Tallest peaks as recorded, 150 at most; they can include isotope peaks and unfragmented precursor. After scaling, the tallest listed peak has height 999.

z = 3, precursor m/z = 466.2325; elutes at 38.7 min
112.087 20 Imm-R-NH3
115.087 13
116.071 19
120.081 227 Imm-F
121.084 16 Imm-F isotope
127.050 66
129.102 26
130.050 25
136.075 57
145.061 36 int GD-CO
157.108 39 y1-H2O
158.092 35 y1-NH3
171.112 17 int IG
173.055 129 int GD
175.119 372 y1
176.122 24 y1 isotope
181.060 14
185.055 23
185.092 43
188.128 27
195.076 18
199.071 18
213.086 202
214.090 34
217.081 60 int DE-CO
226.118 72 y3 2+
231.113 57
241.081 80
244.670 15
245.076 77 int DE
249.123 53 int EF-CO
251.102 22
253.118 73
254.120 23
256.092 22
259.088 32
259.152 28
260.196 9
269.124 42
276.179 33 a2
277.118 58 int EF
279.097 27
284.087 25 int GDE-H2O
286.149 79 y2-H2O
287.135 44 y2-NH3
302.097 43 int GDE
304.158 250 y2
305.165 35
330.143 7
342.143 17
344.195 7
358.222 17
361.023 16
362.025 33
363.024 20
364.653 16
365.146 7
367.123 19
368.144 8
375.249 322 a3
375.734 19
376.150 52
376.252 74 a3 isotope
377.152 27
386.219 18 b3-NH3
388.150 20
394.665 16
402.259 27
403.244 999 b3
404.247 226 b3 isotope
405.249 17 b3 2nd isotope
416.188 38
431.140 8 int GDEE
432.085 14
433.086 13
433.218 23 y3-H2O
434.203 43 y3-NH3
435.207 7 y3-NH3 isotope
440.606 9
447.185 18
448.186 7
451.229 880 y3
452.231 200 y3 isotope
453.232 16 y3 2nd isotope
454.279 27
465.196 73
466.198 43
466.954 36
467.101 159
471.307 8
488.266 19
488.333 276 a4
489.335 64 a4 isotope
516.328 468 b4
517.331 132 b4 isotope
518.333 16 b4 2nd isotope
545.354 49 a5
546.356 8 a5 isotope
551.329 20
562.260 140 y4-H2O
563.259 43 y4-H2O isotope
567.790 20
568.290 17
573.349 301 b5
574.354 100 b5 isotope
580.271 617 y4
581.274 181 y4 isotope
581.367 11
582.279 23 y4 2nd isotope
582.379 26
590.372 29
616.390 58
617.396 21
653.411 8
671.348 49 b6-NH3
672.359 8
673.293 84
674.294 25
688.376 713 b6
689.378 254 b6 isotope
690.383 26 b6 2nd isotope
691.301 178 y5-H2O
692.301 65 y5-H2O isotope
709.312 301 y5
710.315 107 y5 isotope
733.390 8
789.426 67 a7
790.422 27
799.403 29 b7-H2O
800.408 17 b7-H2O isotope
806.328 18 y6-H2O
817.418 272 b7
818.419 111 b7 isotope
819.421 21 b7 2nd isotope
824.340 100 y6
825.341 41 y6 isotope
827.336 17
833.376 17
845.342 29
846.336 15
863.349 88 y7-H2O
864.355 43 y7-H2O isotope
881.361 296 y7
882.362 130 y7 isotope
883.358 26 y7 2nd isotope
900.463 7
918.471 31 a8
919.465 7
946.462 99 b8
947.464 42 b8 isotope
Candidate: RFVIGDEEFER (99%)
Modified residues: none | Error: -1.9 ppm

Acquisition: Species of origin: Homo sapiens. Dissociation method: HCD.